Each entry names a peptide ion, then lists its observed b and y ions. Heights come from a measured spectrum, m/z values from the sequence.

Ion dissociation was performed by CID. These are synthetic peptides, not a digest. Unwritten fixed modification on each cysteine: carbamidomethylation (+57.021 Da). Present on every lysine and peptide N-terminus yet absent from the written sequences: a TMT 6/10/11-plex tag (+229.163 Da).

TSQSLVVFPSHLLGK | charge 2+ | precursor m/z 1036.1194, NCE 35
331.218; 2 (b1)
376.276; 5 (y1)
418.250; 3 (b2)
433.297; 15 (y2)
490.808; 4 (y7^2)
546.308; 27 (b3)
633.341; 19 (b4)
659.465; 14 (y4)
663.411; 1 (y10^2)
706.890; 1 (b11^2)
719.953; 4 (y11^2)
746.425; 43 (b5)
763.432; 4 (b12^2)
796.524; 12 (y5)
819.974; 3 (b13^2)
827.498; 3 (y13^2)
845.493; 73 (b6)
848.485; 1 (b14^2)
871.014; 3 (y14^2)
883.556; 8 (y6)
944.561; 86 (b7)
980.609; 100 (y7)
1091.630; 52 (b8)
1127.677; 66 (y8)
1226.746; 46 (y9)
1275.715; 3 (b10)
1325.814; 24 (y10)
1412.774; 7 (b11)
1438.898; 6 (y11)
1525.858; 14 (b12)
1638.942; 7 (b13)
1653.989; 1 (y13)
1695.963; 3 (b14)
1741.021; 3 (y14)

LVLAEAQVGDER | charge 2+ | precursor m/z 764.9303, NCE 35
304.162; 92 (y2)
343.254; 41 (b1)
419.188; 1 (y3)
442.323; 49 (b2)
476.210; 5 (y4)
555.407; 42 (b3)
575.278; 6 (y5)
626.444; 31 (b4)
703.337; 5 (y6)
755.486; 40 (b5)
774.374; 36 (y7)
826.524; 23 (b6)
903.417; 22 (y8)
954.582; 36 (b7)
974.454; 47 (y9)
1053.651; 28 (b8)
1087.538; 56 (y10)
1110.672; 6 (b9)
1186.606; 46 (y11)
1225.699; 100 (b10)
1354.742; 9 (b11)

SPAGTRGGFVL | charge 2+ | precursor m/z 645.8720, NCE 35
231.170; 5 (y2)
317.202; 44 (b1)
400.235; 11 (b6^2)
428.746; 1 (b7^2)
457.256; 5 (b8^2)
485.292; 8 (b3)
487.775; 3 (y10^2)
530.790; 19 (b9^2)
542.314; 5 (b4)
580.325; 27 (b10^2)
749.430; 1 (y7)
799.462; 1 (b6)
806.452; 6 (y8)
877.489; 5 (y9)
974.542; 100 (y10)
1060.574; 4 (b9)

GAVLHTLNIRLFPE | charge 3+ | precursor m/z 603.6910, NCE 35
245.113; 19 (y2)
354.224; 12 (b5^2)
358.229; 1 (b2)
392.182; 3 (y3)
404.748; 19 (b6^2)
457.297; 22 (b3)
461.290; 3 (b7^2)
505.266; 2 (y4)
518.311; 5 (b8^2)
551.816; 1 (y9^2)
570.381; 25 (b4)
574.853; 7 (b9^2)
620.346; 3 (y10^2)
652.904; 5 (b10^2)
661.367; 4 (y5)
707.440; 3 (b5)
709.446; 11 (b11^2)
761.941; 1 (y13^2)
774.451; 28 (y6)
782.980; 100 (b12^2)
831.506; 2 (b13^2)
888.494; 13 (y7)
1001.578; 8 (y8)
1102.625; 9 (y9)

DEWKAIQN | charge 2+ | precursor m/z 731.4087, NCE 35
345.197; 12 (b1)
474.240; 13 (b2)
509.292; 24 (b4^2)
544.811; 29 (b5^2)
601.353; 70 (b6^2)
660.319; 6 (b3)
665.382; 100 (b7^2)
802.498; 4 (y5)
988.578; 9 (y6)
1017.577; 4 (b4)
1088.614; 4 (b5)
1117.620; 6 (y7)
1201.698; 7 (b6)

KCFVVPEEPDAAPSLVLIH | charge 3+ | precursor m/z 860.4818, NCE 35
269.161; 2 (y2)
374.233; 2 (b2^2)
382.245; 3 (y3)
447.767; 9 (b3^2)
497.301; 26 (b4^2)
546.836; 59 (b5^2)
566.822; 2 (y11^2)
587.428; 2 (b1)
594.397; 1 (y5)
595.362; 2 (b6^2)
659.883; 11 (b7^2)
724.405; 63 (b8^2)
744.391; 16 (y14^2)
772.931; 2 (b9^2)
778.482; 12 (y7)
793.925; 3 (y15^2)
830.444; 26 (b10^2)
849.519; 2 (y8)
865.963; 13 (b11^2)
894.527; 1 (b3)
901.482; 100 (b12^2)
920.556; 6 (y9)
950.008; 1 (b13^2)
993.596; 16 (b4)
1035.583; 4 (y10)
1050.066; 17 (b15^2)
1092.664; 45 (b5)
1099.600; 37 (b16^2)
1132.636; 26 (y11)
1156.142; 41 (b17^2)
1212.684; 33 (b18^2)
1261.679; 2 (y12)
1318.759; 2 (b7)
1390.721; 1 (y13)
1447.802; 6 (b8)
1487.774; 17 (y14)
1586.842; 2 (y15)
1801.956; 3 (b12)

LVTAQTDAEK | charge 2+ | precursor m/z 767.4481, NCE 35
343.254; 38 (b1)
376.276; 43 (y1)
442.323; 37 (b2)
505.318; 9 (y2)
543.370; 25 (b3)
576.355; 100 (y3)
596.325; 9 (y9^2)
614.407; 24 (b4)
691.382; 23 (y4)
742.466; 29 (b5)
792.430; 30 (y5)
843.514; 15 (b6)
920.489; 22 (y6)
958.541; 78 (b7)
991.526; 36 (y7)
1029.578; 9 (b8)
1092.573; 65 (y8)
1158.620; 28 (b9)
1191.642; 44 (y9)